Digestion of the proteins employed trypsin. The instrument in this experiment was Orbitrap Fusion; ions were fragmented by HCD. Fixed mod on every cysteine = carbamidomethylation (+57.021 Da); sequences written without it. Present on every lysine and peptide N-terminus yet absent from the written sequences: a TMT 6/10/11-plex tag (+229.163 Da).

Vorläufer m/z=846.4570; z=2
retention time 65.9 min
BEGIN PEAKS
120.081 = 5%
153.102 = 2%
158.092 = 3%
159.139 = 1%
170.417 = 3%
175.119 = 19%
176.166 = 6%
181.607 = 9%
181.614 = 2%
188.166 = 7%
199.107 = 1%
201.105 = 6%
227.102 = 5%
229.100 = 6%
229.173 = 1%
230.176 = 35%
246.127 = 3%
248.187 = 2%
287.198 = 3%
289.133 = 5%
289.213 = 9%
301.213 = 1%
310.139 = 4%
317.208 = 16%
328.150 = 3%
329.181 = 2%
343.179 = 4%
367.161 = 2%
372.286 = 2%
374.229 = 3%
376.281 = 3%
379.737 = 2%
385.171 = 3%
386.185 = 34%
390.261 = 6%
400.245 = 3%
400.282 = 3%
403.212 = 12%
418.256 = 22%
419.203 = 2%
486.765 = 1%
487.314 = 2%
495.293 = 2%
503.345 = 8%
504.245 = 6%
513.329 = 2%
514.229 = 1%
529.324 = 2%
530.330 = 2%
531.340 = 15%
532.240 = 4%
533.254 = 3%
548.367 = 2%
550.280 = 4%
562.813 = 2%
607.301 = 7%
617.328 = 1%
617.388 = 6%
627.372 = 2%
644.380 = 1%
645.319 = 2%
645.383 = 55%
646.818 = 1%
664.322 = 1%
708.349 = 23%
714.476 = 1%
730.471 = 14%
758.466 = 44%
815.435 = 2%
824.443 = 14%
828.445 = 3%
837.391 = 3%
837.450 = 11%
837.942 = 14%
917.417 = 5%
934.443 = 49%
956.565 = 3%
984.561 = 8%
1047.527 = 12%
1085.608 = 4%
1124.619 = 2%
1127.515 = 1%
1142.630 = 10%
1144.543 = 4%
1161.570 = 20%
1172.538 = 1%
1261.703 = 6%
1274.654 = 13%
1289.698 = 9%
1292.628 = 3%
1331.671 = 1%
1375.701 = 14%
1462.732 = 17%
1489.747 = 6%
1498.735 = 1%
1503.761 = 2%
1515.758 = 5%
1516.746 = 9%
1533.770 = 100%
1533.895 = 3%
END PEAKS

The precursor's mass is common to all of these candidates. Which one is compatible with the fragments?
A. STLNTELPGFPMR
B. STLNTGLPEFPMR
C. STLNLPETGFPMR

Final answer: C, STLNLPETGFPMR. The b and y ions that match come to 15 for A, 13 for B and 20 for C.

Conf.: high, 99%
Matched peaks: 120.081 = immonium F | 158.092 = y1-NH3 | 175.119 = y1 | 199.107 = internal-PE-CO | 201.105 = internal-PM-CO | 227.102 = internal-PE | 229.100 = internal-PM | 289.133 = y2-NH3 | 310.139 = internal-PET-H2O | 328.150 = internal-PET | 329.181 = internal-TLN | 385.171 = internal-PETG | 386.185 = y3-NH3 | 400.245 = b2-H2O | 403.212 = y3 | 418.256 = b2 | 419.203 = y7^2+ | 503.345 = a3 | 513.329 = b3-H2O | 531.340 = b3 | 532.240 = internal-PETGF | 533.254 = y4-NH3 | 550.280 = y4 | 607.301 = y5 | 627.372 = b4-H2O | 645.383 = b4 | 708.349 = y6 | 758.466 = b5 | 837.391 = y7 | 837.450 = parent-H2O^2+ | 837.942 = parent-NH3^2+ | 917.417 = y8-NH3 | 934.443 = y8 | 956.565 = a7 | 984.561 = b7 | 1047.527 = y9 | 1085.608 = b8 | 1124.619 = b9-H2O | 1142.630 = b9 | 1144.543 = y10-NH3 | 1161.570 = y10 | 1261.703 = a10 | 1274.654 = y11 | 1289.698 = b10 | 1375.701 = y12